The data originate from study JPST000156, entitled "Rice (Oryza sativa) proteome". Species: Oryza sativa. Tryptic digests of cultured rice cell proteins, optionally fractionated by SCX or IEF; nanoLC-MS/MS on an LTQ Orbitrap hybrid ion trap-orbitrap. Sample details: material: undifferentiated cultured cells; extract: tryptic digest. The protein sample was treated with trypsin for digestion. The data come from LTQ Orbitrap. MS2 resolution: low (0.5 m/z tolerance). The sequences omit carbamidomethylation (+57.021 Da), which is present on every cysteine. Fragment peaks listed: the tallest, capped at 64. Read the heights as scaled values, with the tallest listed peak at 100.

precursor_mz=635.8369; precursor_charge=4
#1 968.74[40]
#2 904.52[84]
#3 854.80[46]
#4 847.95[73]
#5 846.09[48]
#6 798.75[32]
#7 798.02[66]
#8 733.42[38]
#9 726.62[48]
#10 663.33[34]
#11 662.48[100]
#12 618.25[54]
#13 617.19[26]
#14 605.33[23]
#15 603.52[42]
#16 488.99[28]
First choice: AVDALFGSLLHQDDLVLAGLESEK
Estimated confidence: probable, 90%
Calculated mass: 2539.3170 Da
Precursor error: +0.6 ppm
Explained intensity: 58%
Bond coverage: 5 of 23
Residues the ladder does not order: A1-L15, L20-K24
Peak labels: 605.33 [y5]; 617.19 [b6 or y17-H2O³⁺]; 662.48 [y6]; 663.33 [y6 isotope]; 733.42 [y7]; 798.75 [b15²⁺]; 847.95 [b16²⁺]; 904.52 [b17²⁺]; 968.74 [b19²⁺]